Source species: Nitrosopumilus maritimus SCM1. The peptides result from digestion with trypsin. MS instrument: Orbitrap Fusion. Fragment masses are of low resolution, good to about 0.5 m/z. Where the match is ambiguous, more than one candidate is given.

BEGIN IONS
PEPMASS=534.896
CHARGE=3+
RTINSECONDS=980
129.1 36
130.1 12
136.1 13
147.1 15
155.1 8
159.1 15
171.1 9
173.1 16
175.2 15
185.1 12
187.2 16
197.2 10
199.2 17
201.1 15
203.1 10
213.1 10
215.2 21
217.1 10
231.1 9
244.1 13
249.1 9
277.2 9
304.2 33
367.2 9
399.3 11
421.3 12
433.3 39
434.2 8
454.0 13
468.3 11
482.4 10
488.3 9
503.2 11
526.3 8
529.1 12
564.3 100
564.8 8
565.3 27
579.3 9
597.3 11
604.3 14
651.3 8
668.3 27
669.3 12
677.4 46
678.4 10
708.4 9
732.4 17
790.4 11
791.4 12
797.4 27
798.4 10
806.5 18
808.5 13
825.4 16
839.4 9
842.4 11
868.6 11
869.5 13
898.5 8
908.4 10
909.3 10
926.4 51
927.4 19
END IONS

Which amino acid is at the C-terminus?
Arginine, i.e. R.

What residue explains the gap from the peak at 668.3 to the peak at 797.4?
gap=129.1; residue=glutamate (E); residue mass=129.0

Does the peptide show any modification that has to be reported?
Modifications to report: none.

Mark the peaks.
175.2: y1, 213.1: b2-NH3, 304.2: y2, 367.2: b3, 399.3: b7 2+, 433.3: y3, 434.2: y3 M+1, 468.3: b4 or y7 2+, 529.1: p-H2O 3+, 564.3: y4, 579.3: b5-H2O, 597.3: b5, 668.3: b6, 669.3: b6 M+1, 677.4: y5, 678.4: y5 M+1, 797.4: b7, 798.4: b7 M+1, 806.5: y6, 908.4: b8-H2O, 926.4: b8, 927.4: b8 M+1

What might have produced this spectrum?
NDHTEAEEIMEER
Est. probability: 0.99

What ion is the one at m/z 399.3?
m/z 399.3 represents b7 2+, namely the first 7 residues (NDHTEAE), charge 2+.

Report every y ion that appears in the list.
y1, y2, y3, y4, y5 and y6.

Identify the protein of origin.
Membrane protein-like protein (Nmar_0620, A9A387), residues 217 to 229.